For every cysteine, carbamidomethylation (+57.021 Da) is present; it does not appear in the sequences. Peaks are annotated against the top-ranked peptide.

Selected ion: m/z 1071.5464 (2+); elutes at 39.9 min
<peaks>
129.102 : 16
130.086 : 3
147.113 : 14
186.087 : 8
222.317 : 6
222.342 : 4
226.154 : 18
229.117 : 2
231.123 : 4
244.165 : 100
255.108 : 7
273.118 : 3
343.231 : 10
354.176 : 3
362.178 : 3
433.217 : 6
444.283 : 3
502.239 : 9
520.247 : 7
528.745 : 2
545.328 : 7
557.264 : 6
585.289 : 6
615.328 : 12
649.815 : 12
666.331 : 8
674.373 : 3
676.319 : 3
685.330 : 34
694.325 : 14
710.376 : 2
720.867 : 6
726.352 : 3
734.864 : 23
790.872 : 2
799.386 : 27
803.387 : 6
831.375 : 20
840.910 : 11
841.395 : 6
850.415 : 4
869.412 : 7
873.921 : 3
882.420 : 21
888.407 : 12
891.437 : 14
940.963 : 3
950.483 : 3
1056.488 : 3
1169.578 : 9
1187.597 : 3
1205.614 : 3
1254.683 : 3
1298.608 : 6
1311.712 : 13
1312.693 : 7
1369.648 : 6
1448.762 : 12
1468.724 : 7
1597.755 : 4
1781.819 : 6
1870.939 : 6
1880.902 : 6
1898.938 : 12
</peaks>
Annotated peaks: 129.102 is y1-H2O; 130.086 is y1-NH3; 147.113 is y1; 186.087 is b2; 226.154 is y2-H2O; 229.117 is int VE; 244.165 is y2; 255.108 is b3-H2O; 273.118 is b3; 343.231 is y3; 354.176 is b4-H2O; 444.283 is y4; 520.247 is b11-NH3++; 528.745 is b11++; 545.328 is y5; 557.264 is b6; 585.289 is b12++; 649.815 is b13++; 666.331 is a7; 674.373 is y6; 676.319 is b7-H2O; 685.330 is b14++; 694.325 is b7; 726.352 is b15-NH3++; 734.864 is b15++; 790.872 is b16-NH3++; 799.386 is b16++; 803.387 is a8; 831.375 is b8; 840.910 is b17-H2O++; 841.395 is b17-NH3++; 888.407 is b9; 891.437 is b18-H2O++; 940.963 is b19-H2O++; 1056.488 is b11; 1169.578 is b12; 1254.683 is y12; 1298.608 is b13; 1311.712 is y13; 1369.648 is b14; 1448.762 is y14; 1468.724 is b15; 1597.755 is b16; 1870.939 is a19; 1880.902 is b19-H2O; 1898.938 is b19
Shortlist:
#1 NASVNAHHGPALEAVETTVPK [99%]
Modified residues: none | Formula: C92H148N28O31 | Precursor error: -3.9 ppm | Matched intensity: 82% | Cleavages seen: 16 of 20 | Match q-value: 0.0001 | Neutral mass: 2141.078 Da | Order not fixed by the main ion series: N1-A2, V4-A6, P10-A11

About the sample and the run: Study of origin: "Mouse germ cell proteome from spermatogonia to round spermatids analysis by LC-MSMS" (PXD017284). Sample species: Mus musculus. Sample details: material: male germ cells; fraction: fraction 2. The sample was digested using trypsin. The instrument in this experiment was Q Exactive HF; ions were fragmented by HCD.